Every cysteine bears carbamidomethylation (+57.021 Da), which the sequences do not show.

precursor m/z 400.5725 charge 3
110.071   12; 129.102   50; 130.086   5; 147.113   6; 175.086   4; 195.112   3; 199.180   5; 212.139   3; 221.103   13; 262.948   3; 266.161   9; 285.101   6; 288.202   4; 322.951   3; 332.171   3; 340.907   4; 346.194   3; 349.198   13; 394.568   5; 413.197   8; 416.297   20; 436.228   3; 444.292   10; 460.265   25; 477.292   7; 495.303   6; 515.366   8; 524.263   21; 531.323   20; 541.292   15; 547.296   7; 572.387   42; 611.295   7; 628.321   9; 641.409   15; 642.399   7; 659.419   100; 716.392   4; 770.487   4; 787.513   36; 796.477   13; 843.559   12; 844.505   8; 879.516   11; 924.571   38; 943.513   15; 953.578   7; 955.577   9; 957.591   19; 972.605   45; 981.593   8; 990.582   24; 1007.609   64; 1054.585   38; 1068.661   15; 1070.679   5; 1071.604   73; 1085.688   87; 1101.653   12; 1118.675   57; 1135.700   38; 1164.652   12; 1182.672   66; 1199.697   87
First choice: KM(ox)HKSGVLRK, probability 0.99
Modifications: oxidation on M2 | Molecular formula: C51H94N18O13S | Precursor mass error: -1.0 ppm | Explained intensity: 54% | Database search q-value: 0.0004 | Measured neutral mass: 1198.696 Da | Stretches of unproven order: L8-R9
Assigned peaks:
110.071   12 [Imm-H]; 129.102   50 [y1-H2O]; 130.086   5 [y1-NH3]; 147.113   6 [y1]; 175.086   4 [?]; 195.112   3 [?]; 199.180   5 [?]; 212.139   3 [b2-CH4SO]; 221.103   13 [?]; 262.948   3 [?]; 266.161   9 [?]; 285.101   6 [?]; 288.202   4 [?]; 322.951   3 [?]; 332.171   3 [?]; 340.907   4 [?]; 346.194   3 [?]; 349.198   13 [b3-CH4SO]; 394.568   5 [prec-H2O^3+]; 413.197   8 [b3]; 416.297   20 [y3]; 436.228   3 [?]; 444.292   10 [?]; 460.265   25 [?]; 477.292   7 [b4-CH4SO]; 495.303   6 [?]; 515.366   8 [y4]; 524.263   21 [b4-NH3]; 531.323   20 [?]; 541.292   15 [b4]; 547.296   7 [?]; 572.387   42 [y5]; 611.295   7 [b5-NH3]; 628.321   9 [b5]; 641.409   15 [y6-H2O]; 642.399   7 [y6-NH3]; 659.419   100 [y6]; 716.392   4 [?]; 770.487   4 [y7-NH3]; 787.513   36 [y7]; 796.477   13 [?]; 843.559   12 [?]; 844.505   8 [?]; 879.516   11 [?]; 924.571   38 [y8]; 943.513   15 [?]; 953.578   7 [?]; 955.577   9 [?]; 957.591   19 [?]; 972.605   45 [?]; 981.593   8 [?]; 990.582   24 [?]; 1007.609   64 [y9-CH4SO]; 1054.585   38 [y9-NH3]; 1068.661   15 [?]; 1070.679   5 [?]; 1071.604   73 [y9]; 1085.688   87 [?]; 1101.653   12 [?]; 1118.675   57 [?]; 1135.700   38 [?]; 1164.652   12 [?]; 1182.672   66 [?]; 1199.697   87 [prec]

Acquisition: The sample derives from Homo sapiens. Proteolytic digestion was not part of the sample preparation. Measured on Orbitrap Fusion Lumos.